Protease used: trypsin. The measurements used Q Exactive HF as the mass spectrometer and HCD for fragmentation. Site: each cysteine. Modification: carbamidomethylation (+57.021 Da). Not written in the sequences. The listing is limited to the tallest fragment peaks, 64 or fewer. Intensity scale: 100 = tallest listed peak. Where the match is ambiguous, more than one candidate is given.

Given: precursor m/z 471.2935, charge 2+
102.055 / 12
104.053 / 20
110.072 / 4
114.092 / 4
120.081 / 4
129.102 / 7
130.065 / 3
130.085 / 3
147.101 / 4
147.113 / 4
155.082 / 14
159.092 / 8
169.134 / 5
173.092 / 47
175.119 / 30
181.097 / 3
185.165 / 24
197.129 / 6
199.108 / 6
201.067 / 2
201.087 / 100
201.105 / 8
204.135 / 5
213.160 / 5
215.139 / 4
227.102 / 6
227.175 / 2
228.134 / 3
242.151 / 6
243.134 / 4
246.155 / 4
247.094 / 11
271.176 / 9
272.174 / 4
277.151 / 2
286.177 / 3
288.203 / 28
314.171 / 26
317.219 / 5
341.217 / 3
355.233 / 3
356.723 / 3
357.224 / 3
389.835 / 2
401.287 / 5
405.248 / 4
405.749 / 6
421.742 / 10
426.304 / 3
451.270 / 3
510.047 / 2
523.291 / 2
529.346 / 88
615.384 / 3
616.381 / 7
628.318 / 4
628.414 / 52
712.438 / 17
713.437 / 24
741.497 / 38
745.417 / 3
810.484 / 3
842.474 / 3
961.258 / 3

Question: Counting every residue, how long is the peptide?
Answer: Number of residues: 9.

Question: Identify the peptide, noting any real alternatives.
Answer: AELVGALLR
P(correct): 99%

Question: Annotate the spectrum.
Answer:
immonium E 102.055
a2 173.092
y1 175.119
internal LV-CO 185.165
b2 201.087
internal LV 213.160
internal EL-CO 215.139
internal LL 227.175
internal VGA 228.134
internal GAL 242.151
internal EL 243.134
y2-NH3 271.176
a3 286.177
y2 288.203
b3 314.171
internal LVGA 341.217
internal GALL 355.233
y3 401.287
b6-H2O 523.291
y5 529.346
y6 628.414
y7 741.497

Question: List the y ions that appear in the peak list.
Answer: y1, y2, y3, y5, y6 and y7.

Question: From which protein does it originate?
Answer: Uncharacterized protein (CHLRE_04g217908v5, A0A2K3DTD6), residues 2321 to 2329.